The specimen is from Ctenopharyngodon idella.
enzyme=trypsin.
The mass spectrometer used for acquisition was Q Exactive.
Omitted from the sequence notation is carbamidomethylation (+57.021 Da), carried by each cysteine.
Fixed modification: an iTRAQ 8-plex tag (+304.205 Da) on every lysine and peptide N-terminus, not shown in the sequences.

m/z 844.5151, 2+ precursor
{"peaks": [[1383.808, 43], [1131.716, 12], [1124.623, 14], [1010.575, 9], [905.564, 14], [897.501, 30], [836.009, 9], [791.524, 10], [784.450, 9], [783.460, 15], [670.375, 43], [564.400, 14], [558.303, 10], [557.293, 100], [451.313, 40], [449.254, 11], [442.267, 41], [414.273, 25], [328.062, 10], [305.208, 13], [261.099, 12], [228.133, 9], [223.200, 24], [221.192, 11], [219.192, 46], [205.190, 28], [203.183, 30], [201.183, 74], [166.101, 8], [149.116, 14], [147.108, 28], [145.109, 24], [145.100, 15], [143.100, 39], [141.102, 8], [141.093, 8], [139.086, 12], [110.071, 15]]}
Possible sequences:
#1 HDIININLK	confident
Modified residues: only the fixed ones; Chemical formula: C62[13C]14H130N20[15N]2O20; Explained intensity: 46%; Cleavages seen: 8 of 8; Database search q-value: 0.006
Interpreted peaks: 557.293 -> b2, 670.375 -> b3, 442.267 -> b1, 451.313 -> y1, 897.501 -> b5, 414.273 -> a1, 110.071 -> H immonium, 783.460 -> b4, 564.400 -> y2, 905.564 -> y5, 1124.623 -> b7, 305.208 -> cleaved tag, 449.254 -> b5^2, 791.524 -> y4, 228.133 -> internal IN, 1010.575 -> b6